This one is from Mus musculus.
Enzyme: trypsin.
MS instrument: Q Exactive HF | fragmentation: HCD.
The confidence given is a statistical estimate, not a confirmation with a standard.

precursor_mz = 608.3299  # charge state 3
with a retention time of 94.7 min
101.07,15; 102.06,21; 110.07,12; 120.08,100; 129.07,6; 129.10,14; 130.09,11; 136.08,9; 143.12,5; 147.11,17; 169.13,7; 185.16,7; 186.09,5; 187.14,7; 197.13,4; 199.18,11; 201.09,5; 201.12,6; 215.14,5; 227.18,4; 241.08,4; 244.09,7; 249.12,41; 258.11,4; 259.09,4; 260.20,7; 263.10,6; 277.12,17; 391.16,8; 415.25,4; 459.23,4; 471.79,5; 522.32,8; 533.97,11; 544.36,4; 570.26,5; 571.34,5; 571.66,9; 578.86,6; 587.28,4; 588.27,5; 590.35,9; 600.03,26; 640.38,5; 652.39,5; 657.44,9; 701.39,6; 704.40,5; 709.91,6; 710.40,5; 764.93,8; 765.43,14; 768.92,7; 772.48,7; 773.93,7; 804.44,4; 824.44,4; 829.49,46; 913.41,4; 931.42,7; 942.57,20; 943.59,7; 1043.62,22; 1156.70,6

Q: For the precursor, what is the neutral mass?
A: Subtract 1.00728 from the m/z and multiply the result by 3: 1821.968 Da.

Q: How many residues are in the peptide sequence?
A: Number of residues: 15.

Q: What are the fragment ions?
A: y1 (147.11); y4 (544.36); y5 (657.44); y7 (829.49); y7++ (415.25); y8 (942.57); y8++ (471.79); y9 (1043.62); y9++ (522.32); y10 (1156.70); y10++ (578.86); y11++ (652.39); y12++ (709.91); y13++ (773.93); b2 (277.12); y1-H2O (129.10); y1-NH3 (130.09); y12-NH3++ (701.39); y13-H2O++ (764.93); y13-NH3++ (765.43); a2 (249.12); internal LT-CO (187.14); internal LT-H2O (197.13); internal LT (215.14); internal QD (244.09); internal EQ (258.11); internal DF (263.10); internal QDF (391.16); immonium Q (101.07); immonium E (102.06); immonium F (120.08)

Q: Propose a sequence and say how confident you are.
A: FEQDFLTIGDLQLRK (near certain)